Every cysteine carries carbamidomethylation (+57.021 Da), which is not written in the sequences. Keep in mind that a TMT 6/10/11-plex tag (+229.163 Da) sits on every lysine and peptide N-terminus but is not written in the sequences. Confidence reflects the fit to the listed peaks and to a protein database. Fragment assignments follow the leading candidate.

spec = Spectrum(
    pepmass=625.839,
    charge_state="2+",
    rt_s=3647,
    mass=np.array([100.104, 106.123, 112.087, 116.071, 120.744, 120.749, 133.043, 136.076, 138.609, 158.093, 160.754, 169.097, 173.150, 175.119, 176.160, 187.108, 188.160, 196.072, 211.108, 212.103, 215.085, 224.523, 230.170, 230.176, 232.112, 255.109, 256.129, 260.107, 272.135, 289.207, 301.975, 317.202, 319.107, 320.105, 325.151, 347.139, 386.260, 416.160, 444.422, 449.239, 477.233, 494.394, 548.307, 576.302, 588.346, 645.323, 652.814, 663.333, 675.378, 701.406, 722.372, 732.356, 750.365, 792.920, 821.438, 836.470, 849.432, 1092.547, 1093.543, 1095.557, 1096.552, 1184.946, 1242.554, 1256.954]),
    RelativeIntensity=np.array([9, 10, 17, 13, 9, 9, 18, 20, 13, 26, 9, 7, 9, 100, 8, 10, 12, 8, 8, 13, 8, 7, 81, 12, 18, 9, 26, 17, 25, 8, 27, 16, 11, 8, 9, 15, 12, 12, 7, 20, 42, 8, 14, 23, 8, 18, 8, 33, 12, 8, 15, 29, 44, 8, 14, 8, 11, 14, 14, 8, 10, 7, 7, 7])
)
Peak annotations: y1 at 175.119, y5 at 588.346, y6 at 675.378, b1 at 317.202, b2 at 477.233, b3 at 576.302, b4 at 663.333, b5 at 750.365, b6 at 849.432, y1-NH3 at 158.093, y2-NH3 at 272.135, b4-H2O at 645.323, b5-H2O at 732.356, a1 at 289.207, a2 at 449.239, a3 at 548.307, a5 at 722.372, a6 at 821.438, int(VS-H2O) at 169.097, int(VS) at 187.108, int(CV-CO) at 232.112, int(CV) at 260.107, int(CVS) at 347.139, R-NH3 immonium at 112.087, C(cam) immonium at 133.043, whole tag at 230.170
Match: SCVSSVINR (prob. 99%)
Mods: only the fixed ones; Formula: C48[13C]4H92N15[15N]O17S; Monoisotopic mass: 1249.6652 Da; Explained intensity: 61%; Bond coverage: 7 of 8; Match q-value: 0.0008; Protein match: Hsc70Cb, isoform G (Hsp110, M9MSL3); Position in protein: 774-782; Measured neutral mass: 1249.663 Da; Peptide ends: one end was not made by the enzyme

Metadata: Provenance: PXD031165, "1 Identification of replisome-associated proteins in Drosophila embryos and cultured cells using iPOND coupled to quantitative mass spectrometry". Sample: Drosophila melanogaster. Experimental condition: material: whole embryos; time: 3-5 h after egg laying (post-MZT); extract: iPOND streptavidin pull-down of EdU-labelled nascent chromatin; multiplexed conditions: EdU pulse and thymidine chase replicates. Proteolytic enzyme: trypsin. Fragmented using HCD.